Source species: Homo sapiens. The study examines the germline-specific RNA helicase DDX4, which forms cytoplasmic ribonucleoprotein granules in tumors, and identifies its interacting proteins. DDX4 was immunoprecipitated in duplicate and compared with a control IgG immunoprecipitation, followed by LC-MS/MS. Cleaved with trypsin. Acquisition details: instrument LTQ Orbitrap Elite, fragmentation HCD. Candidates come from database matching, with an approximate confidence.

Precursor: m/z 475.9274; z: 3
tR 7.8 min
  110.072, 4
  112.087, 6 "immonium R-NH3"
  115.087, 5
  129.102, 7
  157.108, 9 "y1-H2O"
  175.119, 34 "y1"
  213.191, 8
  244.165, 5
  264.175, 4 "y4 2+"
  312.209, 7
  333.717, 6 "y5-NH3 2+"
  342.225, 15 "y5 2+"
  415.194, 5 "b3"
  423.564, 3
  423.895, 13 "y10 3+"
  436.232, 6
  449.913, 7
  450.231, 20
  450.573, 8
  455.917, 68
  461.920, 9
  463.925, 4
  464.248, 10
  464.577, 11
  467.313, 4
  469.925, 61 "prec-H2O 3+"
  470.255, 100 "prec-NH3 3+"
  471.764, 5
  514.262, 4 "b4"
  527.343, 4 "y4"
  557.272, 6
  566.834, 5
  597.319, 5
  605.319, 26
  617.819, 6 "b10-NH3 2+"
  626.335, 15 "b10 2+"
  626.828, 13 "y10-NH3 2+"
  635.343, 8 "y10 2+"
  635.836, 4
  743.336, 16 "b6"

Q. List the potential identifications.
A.
  REEVNDRPVRR (99%)